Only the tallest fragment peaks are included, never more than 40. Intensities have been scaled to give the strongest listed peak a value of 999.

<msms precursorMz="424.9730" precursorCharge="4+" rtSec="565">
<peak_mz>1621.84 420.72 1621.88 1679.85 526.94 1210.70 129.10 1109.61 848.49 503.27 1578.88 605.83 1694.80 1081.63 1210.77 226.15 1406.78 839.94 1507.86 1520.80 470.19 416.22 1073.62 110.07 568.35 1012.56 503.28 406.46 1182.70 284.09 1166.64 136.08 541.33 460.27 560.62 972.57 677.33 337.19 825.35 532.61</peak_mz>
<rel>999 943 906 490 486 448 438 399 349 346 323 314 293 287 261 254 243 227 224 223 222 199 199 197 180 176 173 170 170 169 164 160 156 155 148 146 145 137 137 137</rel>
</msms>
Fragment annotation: 110.07 immonium H, 136.08 immonium Y, 420.72 parent-NH3++++, 460.27 b12+++, 470.19 y5-NH3, 503.27 b13+++, 532.61 y14+++, 568.35 b5, 605.83 b10++, 677.33 y12-NH3++, 1073.62 b9, 1210.70 b10, 1621.84 b14
Best candidate: TPKIQVYSRHPAENG
How sure: 98%
Calculated monoisotopic mass: 1695.8693 Da | Precursor error: -3.7 ppm | Precursor neutral mass: 1695.863 Da | Residues the ladder does not order: P2-Q5, V6-R9, P11-A12

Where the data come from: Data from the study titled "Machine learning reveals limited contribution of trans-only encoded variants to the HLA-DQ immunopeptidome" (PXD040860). Sample organism: Homo sapiens. Sample details: run type: fraction series; strain: IHW09060; material: HLA-homozygous B lymphoblastoid cells; medium: RPMI with 15% fetal bovine serum and sodium pyruvate; extract: HLA-DQ-bound peptides (SPVL3 antibody affinity eluate); fraction: RP-HPLC fraction 18. Sample preparation did not include digestion with a protease. The mass spectrometer used for acquisition was TripleTOF 5600.